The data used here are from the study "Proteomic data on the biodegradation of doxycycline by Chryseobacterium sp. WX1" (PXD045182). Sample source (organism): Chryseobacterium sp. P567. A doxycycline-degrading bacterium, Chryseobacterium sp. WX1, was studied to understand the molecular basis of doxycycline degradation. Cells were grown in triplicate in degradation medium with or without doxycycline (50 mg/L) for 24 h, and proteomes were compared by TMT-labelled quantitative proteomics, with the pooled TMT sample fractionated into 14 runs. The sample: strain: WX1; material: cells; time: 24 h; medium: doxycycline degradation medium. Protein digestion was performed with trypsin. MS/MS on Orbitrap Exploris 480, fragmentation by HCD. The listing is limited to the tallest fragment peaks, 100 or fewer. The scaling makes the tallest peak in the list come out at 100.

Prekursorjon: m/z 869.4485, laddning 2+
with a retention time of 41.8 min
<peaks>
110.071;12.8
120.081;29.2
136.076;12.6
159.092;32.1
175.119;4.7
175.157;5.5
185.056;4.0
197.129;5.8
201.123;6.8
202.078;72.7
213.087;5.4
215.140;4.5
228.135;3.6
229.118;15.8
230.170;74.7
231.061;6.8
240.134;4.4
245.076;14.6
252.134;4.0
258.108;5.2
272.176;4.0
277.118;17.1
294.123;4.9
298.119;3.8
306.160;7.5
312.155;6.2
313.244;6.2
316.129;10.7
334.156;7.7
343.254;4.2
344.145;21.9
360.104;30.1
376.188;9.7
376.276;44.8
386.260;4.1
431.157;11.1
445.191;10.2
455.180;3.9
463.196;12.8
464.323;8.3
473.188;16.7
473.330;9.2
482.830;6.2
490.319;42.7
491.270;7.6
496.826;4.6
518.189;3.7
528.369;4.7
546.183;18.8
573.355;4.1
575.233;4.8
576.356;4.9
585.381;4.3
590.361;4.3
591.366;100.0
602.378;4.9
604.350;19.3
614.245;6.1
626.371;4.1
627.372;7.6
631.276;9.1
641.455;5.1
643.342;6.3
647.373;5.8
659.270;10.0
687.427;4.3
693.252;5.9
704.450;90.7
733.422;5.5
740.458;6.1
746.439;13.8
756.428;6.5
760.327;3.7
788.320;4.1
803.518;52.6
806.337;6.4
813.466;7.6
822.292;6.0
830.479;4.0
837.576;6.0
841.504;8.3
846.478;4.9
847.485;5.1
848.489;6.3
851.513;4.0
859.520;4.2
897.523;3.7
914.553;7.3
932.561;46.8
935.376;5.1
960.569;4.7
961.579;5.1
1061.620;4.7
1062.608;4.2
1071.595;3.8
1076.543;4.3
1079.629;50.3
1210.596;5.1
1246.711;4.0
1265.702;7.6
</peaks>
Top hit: IDDEWFEVITNK[+229.1629], high, 99%
Molecular formula: C77[13C]4H121N16[15N]O25 | Matched intensity: 68% | Bonds covered: 10 of 11 | Protein match: Ferredoxin--NADP reductase (EU348_15390, A0A411DQ48)
Fragment assignments: 120.081 is F immonium, 159.092 is W immonium, 197.129 is IT-H2O internal, 201.123 is a2, 215.140 is IT internal, 229.118 is b2, 230.170 is intact tag, 231.061 is DD internal, 245.076 is DE internal, 277.118 is FE internal, 298.119 is EW-H2O internal, 306.160 is WF-CO internal, 316.129 is EW internal, 334.156 is WF internal, 344.145 is b3, 360.104 is DDE internal, 376.188 is FEV internal, 376.276 is y1, 431.157 is DEW internal, 445.191 is a4, 455.180 is b4-H2O, 463.196 is EWF internal, 473.188 is b4, 490.319 is y2, 546.183 is DDEW internal, 573.355 is y3-H2O, 591.366 is y3, 631.276 is a5, 659.270 is b5, 687.427 is y4-NH3, 704.450 is y4, 788.320 is b6-H2O, 803.518 is y5, 806.337 is b6, 914.553 is y6-H2O, 932.561 is y6, 935.376 is b7, 1061.620 is y7-H2O, 1062.608 is y7-NH3, 1079.629 is y7, 1265.702 is y8